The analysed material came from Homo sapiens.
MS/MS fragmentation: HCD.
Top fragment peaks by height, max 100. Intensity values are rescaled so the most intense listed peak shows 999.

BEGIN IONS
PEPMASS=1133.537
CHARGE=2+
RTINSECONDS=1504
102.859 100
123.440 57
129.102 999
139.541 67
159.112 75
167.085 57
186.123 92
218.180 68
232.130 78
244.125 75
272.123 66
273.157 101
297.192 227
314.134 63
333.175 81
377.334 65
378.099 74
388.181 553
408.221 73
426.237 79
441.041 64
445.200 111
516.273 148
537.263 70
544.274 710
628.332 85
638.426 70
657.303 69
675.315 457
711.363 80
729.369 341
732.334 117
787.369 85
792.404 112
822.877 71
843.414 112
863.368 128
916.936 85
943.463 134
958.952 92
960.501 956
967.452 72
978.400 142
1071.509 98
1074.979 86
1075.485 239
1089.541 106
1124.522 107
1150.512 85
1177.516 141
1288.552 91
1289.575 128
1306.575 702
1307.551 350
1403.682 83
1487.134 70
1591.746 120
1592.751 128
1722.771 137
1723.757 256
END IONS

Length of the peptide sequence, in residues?
The peptide is 22 residues long.

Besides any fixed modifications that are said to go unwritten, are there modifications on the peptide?
No modifications to list.

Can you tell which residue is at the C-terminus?
V (valine).

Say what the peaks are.
232.130 y2, 333.175 y3, 792.404 y7, 960.501 y9, 1089.541 y10, 1403.682 y13, 1591.746 y15, 1722.771 y16, 273.157 b3, 388.181 b4, 445.200 b5, 544.274 b6, 675.315 b7, 732.334 b8, 863.368 b9, 1177.516 b12, 1306.575 b13, 916.936 b18^2, 967.452 b19^2, 1074.979 b21^2, 943.463 y9-NH3, 787.369 y15-H2O^2, 657.303 b7-H2O, 1288.552 b13-H2O, 1289.575 b13-NH3, 958.952 b19-NH3^2, 516.273 a6, 1124.522 precursor-H2O^2, 186.123 int GK, 272.123 int DGV, 297.192 int PAK, 426.237 int EPAK, 628.332 int PAKETT, 1592.751 y15 M+1

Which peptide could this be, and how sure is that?
SGKDGVMGMNSIEPAKETTTNV 99%

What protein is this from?
Solute carrier family 2, facilitated glucose transporter member 14 (SLC2A14, Q8TDB8), residues 499 to 520.

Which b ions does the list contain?
b3, b4, b5, b6, b7, b8, b9, b12, b13, b18, b19 and b21.

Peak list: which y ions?
y2, y3, y7, y9, y10, y13, y15 and y16.